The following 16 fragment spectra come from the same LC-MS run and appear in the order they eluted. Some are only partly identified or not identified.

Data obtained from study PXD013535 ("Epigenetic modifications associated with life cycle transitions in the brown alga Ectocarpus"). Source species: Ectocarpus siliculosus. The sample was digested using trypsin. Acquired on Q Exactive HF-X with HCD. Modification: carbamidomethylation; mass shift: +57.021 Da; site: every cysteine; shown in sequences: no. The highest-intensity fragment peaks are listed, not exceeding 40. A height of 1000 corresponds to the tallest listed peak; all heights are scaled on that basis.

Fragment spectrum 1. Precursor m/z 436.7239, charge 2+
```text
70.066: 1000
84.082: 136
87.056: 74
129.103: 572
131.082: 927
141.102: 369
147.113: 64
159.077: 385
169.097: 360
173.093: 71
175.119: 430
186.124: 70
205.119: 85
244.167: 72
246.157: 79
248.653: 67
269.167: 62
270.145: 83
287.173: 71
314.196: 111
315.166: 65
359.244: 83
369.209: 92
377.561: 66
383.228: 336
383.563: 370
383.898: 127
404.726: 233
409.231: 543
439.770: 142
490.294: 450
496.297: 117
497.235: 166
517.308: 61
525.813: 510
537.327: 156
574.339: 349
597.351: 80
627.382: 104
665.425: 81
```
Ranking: {"AGM(ox)THIAR": 0.90}
Protein: Ribosomal protein L3 (Esi_0110_0046, D7FHR5); Order not fixed by the main ion series: A1-M3
Marked peaks: 175.12: y1 | 246.16: y2 | 248.65: y4 2+ | 359.24: y3 | 404.73: parent-CH4SO 2+ | 496.30: y4 | 597.35: y5

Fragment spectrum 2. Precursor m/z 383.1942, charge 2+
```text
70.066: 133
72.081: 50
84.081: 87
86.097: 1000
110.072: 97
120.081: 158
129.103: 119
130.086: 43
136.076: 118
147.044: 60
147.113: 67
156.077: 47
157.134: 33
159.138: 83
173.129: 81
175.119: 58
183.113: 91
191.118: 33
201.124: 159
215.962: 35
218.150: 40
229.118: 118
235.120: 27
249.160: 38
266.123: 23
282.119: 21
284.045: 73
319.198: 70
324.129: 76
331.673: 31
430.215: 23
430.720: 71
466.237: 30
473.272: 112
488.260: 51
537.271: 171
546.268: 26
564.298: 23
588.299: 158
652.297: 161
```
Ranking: {"LDAM(ox)TAK": 0.99}
Protein: Uncharacterized protein (Esi_0283_0013, D8LK88); Order not fixed by the main ion series: none
Marked peaks: 84.08: K-NH3 immonium | 86.10: L/I immonium | 129.10: y1-H2O | 130.09: y1-NH3 | 147.11: y1 | 201.12: a2 | 218.15: y2 | 229.12: b2 | 319.20: y3 | 466.24: y4 | 473.27: y5-CH4SO | 537.27: y5 | 588.30: y6-CH4SO | 652.30: y6

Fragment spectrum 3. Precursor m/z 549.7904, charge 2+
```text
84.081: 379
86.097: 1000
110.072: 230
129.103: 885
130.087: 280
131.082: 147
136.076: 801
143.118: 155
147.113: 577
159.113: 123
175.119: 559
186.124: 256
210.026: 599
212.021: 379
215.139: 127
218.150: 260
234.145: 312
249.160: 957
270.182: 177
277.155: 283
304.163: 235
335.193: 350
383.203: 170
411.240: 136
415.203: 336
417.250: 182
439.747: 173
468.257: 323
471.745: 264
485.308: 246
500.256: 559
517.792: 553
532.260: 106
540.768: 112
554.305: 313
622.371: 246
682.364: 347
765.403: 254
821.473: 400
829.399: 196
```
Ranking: {"VGIM(ox)QHIER": 0.99}
Protein: 40S ribosomal protein S4 (Esi_0162_0045, D7FLZ5); Order not fixed by the main ion series: none
Marked peaks: 86.10: L/I immonium | 110.07: H immonium | 129.10: a2 | 175.12: y1 | 270.18: b3 | 304.16: y2 | 383.20: y6-CH4SO 2+ | 415.20: y6 2+ | 417.25: y3 | 439.75: y7-CH4SO 2+ | 468.26: y8-CH4SO 2+ | 471.75: y7 2+ | 500.26: y8 2+ | 517.79: parent-CH4SO 2+ | 554.31: y4 | 682.36: y5 | 765.40: y6-CH4SO | 829.40: y6

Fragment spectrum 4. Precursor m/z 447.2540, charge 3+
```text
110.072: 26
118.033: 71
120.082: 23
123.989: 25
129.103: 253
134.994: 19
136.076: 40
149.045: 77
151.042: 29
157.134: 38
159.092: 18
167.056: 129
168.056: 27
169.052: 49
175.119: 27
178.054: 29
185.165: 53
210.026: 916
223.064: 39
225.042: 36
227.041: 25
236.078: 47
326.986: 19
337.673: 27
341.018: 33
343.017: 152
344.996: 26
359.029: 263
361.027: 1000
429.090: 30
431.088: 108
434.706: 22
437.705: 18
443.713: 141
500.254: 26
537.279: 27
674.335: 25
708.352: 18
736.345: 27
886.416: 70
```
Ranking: {"IKVIPDHAQYR": 0.90}
Protein: NADH dehydrogenase (Ubiquinone) (NDA, D7FTF5); Order not fixed by the main ion series: I1-V3, P5-D6, A8-Y10
Marked peaks: 110.07: H immonium | 136.08: Y immonium | 175.12: y1 | 337.67: y5 2+ | 434.71: y7-H2O 2+ | 443.71: y7 2+ | 500.25: y8 2+ | 537.28: y4 | 674.34: y5 | 886.42: y7

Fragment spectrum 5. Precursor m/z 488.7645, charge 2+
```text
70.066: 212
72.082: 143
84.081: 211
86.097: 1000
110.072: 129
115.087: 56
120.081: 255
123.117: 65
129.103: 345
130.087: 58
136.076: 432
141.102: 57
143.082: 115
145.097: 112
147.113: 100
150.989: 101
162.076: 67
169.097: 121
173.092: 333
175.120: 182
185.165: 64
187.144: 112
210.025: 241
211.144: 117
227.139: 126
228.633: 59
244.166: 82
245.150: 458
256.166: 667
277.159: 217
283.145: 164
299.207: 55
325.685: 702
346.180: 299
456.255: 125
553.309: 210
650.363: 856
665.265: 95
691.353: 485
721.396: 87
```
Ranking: {"TAIPQYQR": 0.90}
Protein: Protoporphyrinogen oxidase (PPX, D7FU83); Order not fixed by the main ion series: T1-A2, P4-Q7
Marked peaks: 70.07: P immonium | 86.10: L/I immonium | 136.08: Y immonium | 145.10: a2 | 173.09: b2 | 175.12: y1 | 346.18: y5 2+ | 691.35: y5

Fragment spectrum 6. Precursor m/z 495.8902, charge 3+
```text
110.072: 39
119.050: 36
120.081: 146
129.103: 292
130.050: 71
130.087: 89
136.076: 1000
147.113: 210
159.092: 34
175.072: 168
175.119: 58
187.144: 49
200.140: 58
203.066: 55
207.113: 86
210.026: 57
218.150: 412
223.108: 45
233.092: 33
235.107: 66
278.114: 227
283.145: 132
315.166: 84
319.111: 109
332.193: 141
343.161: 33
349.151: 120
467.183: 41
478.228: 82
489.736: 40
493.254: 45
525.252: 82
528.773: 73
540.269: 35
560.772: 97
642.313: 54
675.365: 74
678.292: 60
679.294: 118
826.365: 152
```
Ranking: {"DSYAAYM(ox)KYTEK": 0.99}
Protein: Imm downregulated 23 (Esi_0085_0010, D7G7Q2); Order not fixed by the main ion series: D1-S2, Y6-K8, Y9-E11
Marked peaks: 129.10: y1-H2O | 130.09: y1-NH3 | 136.08: Y immonium | 147.11: y1 | 175.07: a2 | 203.07: b2 | 489.74: y7 2+ | 493.25: y8-CH4SO 2+ | 525.25: y8 2+ | 528.77: y9-CH4SO 2+ | 540.27: y4 | 560.77: y9 2+

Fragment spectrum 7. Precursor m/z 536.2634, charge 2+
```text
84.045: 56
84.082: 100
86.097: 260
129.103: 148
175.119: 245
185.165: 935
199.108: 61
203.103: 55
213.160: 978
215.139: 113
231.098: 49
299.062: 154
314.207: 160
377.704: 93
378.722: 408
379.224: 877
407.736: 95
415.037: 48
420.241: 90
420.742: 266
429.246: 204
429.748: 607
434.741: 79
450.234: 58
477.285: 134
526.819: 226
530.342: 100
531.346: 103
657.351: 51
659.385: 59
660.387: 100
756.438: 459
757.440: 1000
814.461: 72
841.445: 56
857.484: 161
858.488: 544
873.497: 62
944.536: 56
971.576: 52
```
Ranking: {"TESPPWAQR": 0.90}
Protein: Fructose-1,6-bisphosphatase, cytosolic (Esi_0142_0023, D7FK80); Order not fixed by the main ion series: T1-E2, P5-Q8
Marked peaks: 84.05: E-H2O immonium | 175.12: y1 | 203.10: a2 | 231.10: b2 | 377.70: y6 2+ | 657.35: y5

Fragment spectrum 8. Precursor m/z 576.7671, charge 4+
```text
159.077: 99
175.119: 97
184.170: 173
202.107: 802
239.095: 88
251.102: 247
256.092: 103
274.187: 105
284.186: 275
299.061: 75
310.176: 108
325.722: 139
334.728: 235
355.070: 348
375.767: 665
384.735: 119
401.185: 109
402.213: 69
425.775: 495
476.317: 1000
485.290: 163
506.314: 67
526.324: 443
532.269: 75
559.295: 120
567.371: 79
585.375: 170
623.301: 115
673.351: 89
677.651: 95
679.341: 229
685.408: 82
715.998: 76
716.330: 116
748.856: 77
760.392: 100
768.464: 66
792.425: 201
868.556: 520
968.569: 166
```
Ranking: {"GTDYGEGKDAEM(ox)NKLFEEVR": 0.90}
Protein: Phosphoadenylyl-sulfate reductase (Thioredoxin) (Esi_0274_0029, D7FUM6); Order not fixed by the main ion series: G1-T2, G5-K8, D9-K14
Marked peaks: 159.08: b2 | 175.12: y1 | 256.09: b3-H2O | 274.19: y2 | 532.27: y4 | 623.30: y16 3+ | 677.65: y17 3+ | 679.34: y5 | 716.00: y18 3+ | 716.33: y18 3+ iso1 | 748.86: y12 2+ | 792.43: y6

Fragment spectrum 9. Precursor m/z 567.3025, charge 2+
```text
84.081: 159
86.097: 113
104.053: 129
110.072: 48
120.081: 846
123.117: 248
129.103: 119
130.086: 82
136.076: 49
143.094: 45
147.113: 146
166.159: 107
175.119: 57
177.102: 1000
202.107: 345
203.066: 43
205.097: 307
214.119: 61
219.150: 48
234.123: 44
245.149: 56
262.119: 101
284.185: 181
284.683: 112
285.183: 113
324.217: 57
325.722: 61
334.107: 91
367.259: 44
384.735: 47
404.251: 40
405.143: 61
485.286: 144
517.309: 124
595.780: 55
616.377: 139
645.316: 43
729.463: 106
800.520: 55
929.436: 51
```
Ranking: {"SDMALVSAAIR": 0.99}
Protein: Elongation factor 3 (Esi_0003_0273, D7FW62); Order not fixed by the main ion series: S1-D2, S7-I10
Marked peaks: 86.10: L/I immonium | 104.05: M immonium | 175.12: y1 | 203.07: b2 | 334.11: b3 | 405.14: b4 | 517.31: y5 | 616.38: y6 | 729.46: y7

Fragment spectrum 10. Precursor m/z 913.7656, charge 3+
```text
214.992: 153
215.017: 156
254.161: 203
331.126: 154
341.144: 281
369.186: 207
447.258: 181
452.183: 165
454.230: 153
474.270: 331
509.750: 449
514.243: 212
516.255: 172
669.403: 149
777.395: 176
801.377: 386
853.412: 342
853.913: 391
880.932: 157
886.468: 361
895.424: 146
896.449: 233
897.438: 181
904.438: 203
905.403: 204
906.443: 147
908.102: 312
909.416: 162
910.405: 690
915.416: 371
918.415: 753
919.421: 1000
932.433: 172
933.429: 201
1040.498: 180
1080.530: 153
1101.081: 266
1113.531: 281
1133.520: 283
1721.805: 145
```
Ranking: {"MPERPPAFGFVTFEDSRDADEAVR": 0.60}
Marked peaks: 474.27: y4 | 509.75: y9 2+ | 514.24: b4 | 908.10: parent-NH3 3+ | 1040.50: b18 2+ | 1113.53: y20 2+ | 1133.52: y10 | 1721.81: b15

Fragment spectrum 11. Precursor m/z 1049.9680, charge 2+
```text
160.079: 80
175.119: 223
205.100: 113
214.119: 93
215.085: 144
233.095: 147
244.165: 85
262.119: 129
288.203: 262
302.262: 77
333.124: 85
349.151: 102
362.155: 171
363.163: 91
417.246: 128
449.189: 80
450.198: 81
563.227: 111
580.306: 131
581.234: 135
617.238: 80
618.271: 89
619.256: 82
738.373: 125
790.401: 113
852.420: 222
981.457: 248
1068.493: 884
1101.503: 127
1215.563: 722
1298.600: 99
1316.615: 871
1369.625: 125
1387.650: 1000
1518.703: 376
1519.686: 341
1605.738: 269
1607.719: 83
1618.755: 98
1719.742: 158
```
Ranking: {"MTFNSMATFSENSAYELR": 0.99}
Protein: Asn/thr-rich large protein family protein (Esi_0024_0055, D8LJ44); Order not fixed by the main ion series: M1-T2, S13-A14
Marked peaks: 175.12: y1 | 205.10: a2 | 215.09: b2-H2O | 233.10: b2 | 262.12: internal FN | 288.20: y2 | 333.12: internal NSM | 349.15: internal FNS | 362.16: b3-H2O | 363.16: internal TFN | 417.25: y3 | 450.20: internal TFNS | 563.23: b5-H2O | 580.31: y4 | 581.23: b5 | 738.37: y6 | 852.42: y7 | 981.46: y8 | 1068.49: y9 | 1215.56: y10 | 1298.60: y11-H2O | 1316.62: y11 | 1369.63: y12-H2O | 1387.65: y12 | 1518.70: y13 | 1605.74: y14 | 1719.74: y15

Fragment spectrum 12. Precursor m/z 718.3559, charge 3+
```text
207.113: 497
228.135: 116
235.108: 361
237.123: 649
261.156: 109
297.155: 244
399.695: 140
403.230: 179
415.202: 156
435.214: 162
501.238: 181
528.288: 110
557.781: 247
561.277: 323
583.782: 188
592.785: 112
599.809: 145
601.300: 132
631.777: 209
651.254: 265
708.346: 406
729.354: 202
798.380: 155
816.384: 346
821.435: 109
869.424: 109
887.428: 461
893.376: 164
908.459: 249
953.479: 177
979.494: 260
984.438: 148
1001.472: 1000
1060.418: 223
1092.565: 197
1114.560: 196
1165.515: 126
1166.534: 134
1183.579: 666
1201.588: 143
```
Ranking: {"NM(ox)GLSDLSVQGDSGFLLAQGK": 0.60}
Marked peaks: 403.23: y4 | 1092.57: y11

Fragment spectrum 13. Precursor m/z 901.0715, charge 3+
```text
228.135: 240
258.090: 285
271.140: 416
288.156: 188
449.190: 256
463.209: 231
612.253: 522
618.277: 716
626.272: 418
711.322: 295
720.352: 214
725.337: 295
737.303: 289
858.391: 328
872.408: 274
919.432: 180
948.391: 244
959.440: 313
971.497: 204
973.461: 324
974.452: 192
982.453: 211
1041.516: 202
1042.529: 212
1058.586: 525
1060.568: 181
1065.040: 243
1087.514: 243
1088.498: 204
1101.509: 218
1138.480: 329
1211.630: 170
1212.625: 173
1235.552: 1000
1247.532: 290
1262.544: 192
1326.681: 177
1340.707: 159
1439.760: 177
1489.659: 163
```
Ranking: {"GAVTDDYLFLNPCPPGSTCHPNPTA": 0.90}
Protein: Uncharacterized protein (Esi_0054_0100, D7G417); Order not fixed by the main ion series: G1-A2, T4-F9, L10-C13, P14-N22, P23-A25
Marked peaks: 228.14: b3 | 288.16: y3 | 618.28: y12 2+ | 858.39: y23 3+ | 982.45: b9 | 1235.55: y12 | 1247.53: b23-NH3 2+

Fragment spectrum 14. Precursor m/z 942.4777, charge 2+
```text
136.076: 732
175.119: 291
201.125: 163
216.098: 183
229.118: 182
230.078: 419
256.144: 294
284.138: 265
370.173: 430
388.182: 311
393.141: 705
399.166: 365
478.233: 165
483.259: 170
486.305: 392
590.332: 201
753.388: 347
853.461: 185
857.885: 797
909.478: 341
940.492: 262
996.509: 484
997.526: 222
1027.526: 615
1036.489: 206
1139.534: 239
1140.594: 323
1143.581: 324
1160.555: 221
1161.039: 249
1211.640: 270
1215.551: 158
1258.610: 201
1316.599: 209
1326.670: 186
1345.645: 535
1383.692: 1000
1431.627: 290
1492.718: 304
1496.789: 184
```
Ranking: {"TANTIGDALSSGYFPTLR": 0.99}
Protein: Uncharacterized protein (Esi_0357_0021, D7FZ85); Order not fixed by the main ion series: T1-T4, G12-F14, P15-L17
Marked peaks: 136.08: Y immonium | 175.12: y1 | 370.17: b4-H2O | 388.18: b4 | 483.26: b5-H2O | 486.31: y4 | 853.46: y7 | 940.49: y8 | 1027.53: y9 | 1140.59: y10 | 1211.64: y11 | 1326.67: y12 | 1383.69: y13 | 1496.79: y14

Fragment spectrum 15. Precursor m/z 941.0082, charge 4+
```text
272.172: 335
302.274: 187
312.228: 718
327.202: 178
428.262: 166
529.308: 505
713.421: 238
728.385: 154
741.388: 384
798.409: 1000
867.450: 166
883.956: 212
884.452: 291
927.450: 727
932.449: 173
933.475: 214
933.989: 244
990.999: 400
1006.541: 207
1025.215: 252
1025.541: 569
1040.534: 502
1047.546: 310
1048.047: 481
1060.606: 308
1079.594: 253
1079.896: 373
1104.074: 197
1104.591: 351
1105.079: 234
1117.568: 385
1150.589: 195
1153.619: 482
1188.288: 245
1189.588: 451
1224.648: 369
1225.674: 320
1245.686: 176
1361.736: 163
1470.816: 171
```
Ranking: {"VVLVNYGPDEGKLAVILDVADNNKALIEGPDTGVPR": 0.99}
Protein: Large ribosomal subunit protein eL14 domain-containing protein (Esi_0118_0023, D7FI71); Order not fixed by the main ion series: N5-Y6, G7-K12, L13-A14, A20-K24, P30-D31, G33-V34, P35-R36
Marked peaks: 272.17: y2 | 312.23: b3 | 327.20: internal LVN | 428.26: y4 | 529.31: y5 | 728.39: b14 2+ | 741.39: y7 | 798.41: y8 | 883.96: y17 2+ | 884.45: y17 2+ iso1 | 927.45: y9 | 933.48: y18 2+ | 991.00: y19 2+ | 1025.22: y30 3+ | 1025.54: y30 3+ iso1 | 1040.53: y10 | 1047.55: y20 2+ | 1048.05: y20 2+ iso1 | 1104.07: y21 2+ | 1117.57: y32 3+ | 1150.59: y33 3+ | 1153.62: y11 | 1188.29: y34 3+ | 1224.65: y12 | 1245.69: y24 2+

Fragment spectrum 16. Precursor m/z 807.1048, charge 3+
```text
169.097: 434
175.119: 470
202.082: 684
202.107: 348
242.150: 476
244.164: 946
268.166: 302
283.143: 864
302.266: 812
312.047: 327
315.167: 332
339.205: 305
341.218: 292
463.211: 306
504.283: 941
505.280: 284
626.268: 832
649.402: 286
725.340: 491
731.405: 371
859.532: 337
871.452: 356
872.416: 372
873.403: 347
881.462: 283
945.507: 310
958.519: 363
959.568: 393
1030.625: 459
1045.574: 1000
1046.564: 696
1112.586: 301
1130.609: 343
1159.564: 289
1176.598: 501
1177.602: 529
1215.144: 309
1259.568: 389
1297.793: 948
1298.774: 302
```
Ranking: {"LTKPVEEFVSIMSNLNLPYPK": 0.90}
Protein: persulfide dioxygenase (Esi_0059_0004, D8LQ30); Order not fixed by the main ion series: L1-S10, N14-L15, N16-L17, P18-Y19, P20-K21
Marked peaks: 244.16: y2 | 315.17: internal SNL | 341.22: internal LNL | 504.28: y4 | 731.41: y6 | 958.52: y8 | 1045.57: y9 | 1112.59: b10-H2O | 1130.61: b10 | 1159.56: y10-NH3 | 1176.60: y10 | 1177.60: y10 iso1